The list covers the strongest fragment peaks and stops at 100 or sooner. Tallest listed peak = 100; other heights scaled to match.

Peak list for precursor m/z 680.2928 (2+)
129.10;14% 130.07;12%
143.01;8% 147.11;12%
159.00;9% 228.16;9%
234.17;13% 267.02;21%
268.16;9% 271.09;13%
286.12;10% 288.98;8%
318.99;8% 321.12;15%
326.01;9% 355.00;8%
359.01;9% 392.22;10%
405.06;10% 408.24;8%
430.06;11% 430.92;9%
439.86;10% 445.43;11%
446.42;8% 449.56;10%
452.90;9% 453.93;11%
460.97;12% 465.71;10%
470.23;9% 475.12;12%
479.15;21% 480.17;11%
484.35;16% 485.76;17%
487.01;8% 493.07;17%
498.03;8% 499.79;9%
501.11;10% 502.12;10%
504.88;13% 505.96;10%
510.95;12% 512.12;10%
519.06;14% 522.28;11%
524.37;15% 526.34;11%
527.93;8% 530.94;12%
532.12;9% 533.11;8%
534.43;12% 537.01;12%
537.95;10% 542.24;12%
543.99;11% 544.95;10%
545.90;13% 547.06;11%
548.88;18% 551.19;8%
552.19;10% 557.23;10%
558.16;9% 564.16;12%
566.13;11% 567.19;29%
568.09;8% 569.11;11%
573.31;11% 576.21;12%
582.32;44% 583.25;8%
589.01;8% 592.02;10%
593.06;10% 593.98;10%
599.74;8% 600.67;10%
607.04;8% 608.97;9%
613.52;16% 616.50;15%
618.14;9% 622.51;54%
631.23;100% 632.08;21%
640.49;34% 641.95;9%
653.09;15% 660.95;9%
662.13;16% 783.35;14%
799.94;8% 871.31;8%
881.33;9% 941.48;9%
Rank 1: RES(+79.97)EALDSASSK, probability 98%
Modified residues: phosphorylation on S3; Calculated mass: 1358.5715 Da; Share of listed intensity explained: 25%; Bond coverage: 9 of 11; Source protein: Ataxin-1-like (Atxn1l, P0C7T6); Species: Mus musculus; Precursor neutral mass: 1358.571 Da; Residues the ladder does not order: R1-E2, L6-D7
Ion assignments: a(1) or y(1)-H2O (129.10), y(1) (147.11), y(2) (234.17), b(2) (286.12), y(3) (321.12), b(3)-H3PO4 (355.00), y(4) (392.22), b(3) (452.90), y(5) (479.15), b(4)-H2O (564.16), b(4) (582.32), b(4) iso1 (583.25), precursor-H3PO4(2+) (631.23), b(5) (653.09), b(7)-H3PO4 (783.35), b(7) (881.33), b(9)-H3PO4 (941.48)

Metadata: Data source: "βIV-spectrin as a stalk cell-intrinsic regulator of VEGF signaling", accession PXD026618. The sample material stems from Mus musculus. Sample details: material: endothelial cells; extract: phosphopeptide enrichment, Fe-NTA. MS/MS acquired on Orbitrap Fusion Lumos. MS2 resolution: low (0.5 m/z tolerance).